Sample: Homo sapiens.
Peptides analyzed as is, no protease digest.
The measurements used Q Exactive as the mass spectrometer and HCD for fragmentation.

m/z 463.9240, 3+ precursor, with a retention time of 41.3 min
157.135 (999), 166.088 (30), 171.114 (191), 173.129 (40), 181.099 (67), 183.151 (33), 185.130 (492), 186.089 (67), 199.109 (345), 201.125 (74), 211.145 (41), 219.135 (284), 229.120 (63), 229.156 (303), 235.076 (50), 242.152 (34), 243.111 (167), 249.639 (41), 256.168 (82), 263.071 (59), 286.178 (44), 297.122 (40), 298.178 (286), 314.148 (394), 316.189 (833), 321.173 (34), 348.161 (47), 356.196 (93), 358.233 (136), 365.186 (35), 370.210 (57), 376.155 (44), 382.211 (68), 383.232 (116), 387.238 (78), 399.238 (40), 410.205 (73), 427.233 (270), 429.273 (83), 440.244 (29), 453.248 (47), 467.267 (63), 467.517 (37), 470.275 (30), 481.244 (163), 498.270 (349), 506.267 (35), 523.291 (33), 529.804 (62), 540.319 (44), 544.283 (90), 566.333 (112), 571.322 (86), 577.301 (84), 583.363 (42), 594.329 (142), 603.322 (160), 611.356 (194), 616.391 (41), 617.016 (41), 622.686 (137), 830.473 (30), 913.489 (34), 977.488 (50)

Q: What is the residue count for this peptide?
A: Number of residues: 12.

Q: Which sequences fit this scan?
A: ALM(+15.99)DLDVKKMPL
Assignment confidence: high

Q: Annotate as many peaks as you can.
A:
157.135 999 a_2+
166.088 30 none
171.114 191 none
173.129 40 none
181.099 67 none
183.151 33 none
185.130 492 b_2+
186.089 67 none
199.109 345 none
201.125 74 none
211.145 41 y_2-H2O+
219.135 284 none
229.120 63 none
229.156 303 y_2+
235.076 50 none
242.152 34 none
243.111 167 none
249.639 41 none
256.168 82 none
263.071 59 none
286.178 44 none
297.122 40 none
298.178 286 none
314.148 394 none
316.189 833 none
321.173 34 none
348.161 47 none
356.196 93 none
358.233 136 y_6++
365.186 35 none
370.210 57 none
376.155 44 LM(+15.99)D internal
382.211 68 none
383.232 116 none
387.238 78 none
399.238 40 none
410.205 73 none
427.233 270 none
429.273 83 none
440.244 29 y_11+++
453.248 47 none
467.267 63 none
467.517 37 none
470.275 30 none
481.244 163 none
498.270 349 none
506.267 35 none
523.291 33 none
529.804 62 y_9++
540.319 44 none
544.283 90 none
566.333 112 none
571.322 86 y_10-CH4SO++
577.301 84 none
583.363 42 none
594.329 142 none
603.322 160 y_10++
611.356 194 none
616.391 41 y_5+
617.016 41 none
622.686 137 none
830.473 30 none
913.489 34 none
977.488 50 none